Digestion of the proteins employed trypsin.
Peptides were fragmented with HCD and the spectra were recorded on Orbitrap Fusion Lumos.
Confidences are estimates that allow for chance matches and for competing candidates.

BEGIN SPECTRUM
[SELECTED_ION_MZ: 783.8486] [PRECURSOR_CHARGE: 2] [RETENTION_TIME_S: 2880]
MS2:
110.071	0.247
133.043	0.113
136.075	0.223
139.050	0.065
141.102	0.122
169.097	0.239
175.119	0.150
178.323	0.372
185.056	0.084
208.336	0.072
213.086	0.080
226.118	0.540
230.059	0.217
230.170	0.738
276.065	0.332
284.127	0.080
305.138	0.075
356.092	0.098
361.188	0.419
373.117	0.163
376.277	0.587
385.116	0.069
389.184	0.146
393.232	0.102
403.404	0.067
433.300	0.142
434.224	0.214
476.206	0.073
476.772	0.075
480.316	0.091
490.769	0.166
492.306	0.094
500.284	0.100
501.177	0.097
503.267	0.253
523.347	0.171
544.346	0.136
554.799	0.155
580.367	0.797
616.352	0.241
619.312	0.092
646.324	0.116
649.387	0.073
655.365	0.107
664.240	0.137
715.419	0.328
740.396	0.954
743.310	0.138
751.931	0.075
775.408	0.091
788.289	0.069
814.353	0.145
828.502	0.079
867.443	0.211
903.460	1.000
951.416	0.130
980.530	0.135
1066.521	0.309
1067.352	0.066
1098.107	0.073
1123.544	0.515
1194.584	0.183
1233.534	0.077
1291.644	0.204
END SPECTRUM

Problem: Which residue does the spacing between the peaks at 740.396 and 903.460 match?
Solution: Gap of 163.064 observed, consistent with residue mass 163.063 for tyrosine (Y).

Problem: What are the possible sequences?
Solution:
1. C(cam)DPAGYYC(cam)GFK(tmt), high

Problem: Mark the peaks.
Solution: 903.460 -> y(5); 740.396 -> y(4); 580.367 -> y(3); 230.170 -> cleaved tag; 376.277 -> y(1); 226.118 -> int PAG; 1123.544 -> y(7); 276.065 -> b(2); 1066.521 -> y(6); 169.097 -> int PA; 136.075 -> immonium Y; 1291.644 -> y(9); 1194.584 -> y(8); 523.347 -> y(2); 373.117 -> b(3); 389.184 -> int PAGY; 664.240 -> b(6); 141.102 -> int PA-CO; 646.324 -> y(9)^2+; 133.043 -> a(1); 501.177 -> b(5); 284.127 -> int DPA; 213.086 -> int DP

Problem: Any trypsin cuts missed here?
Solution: None.

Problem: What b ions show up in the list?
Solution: b2, b3, b5 and b6.

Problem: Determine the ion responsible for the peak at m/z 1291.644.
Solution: The m/z 1291.644 peak is y(9), meaning the last 9 residues (PAGYYCGFK), charge 1+.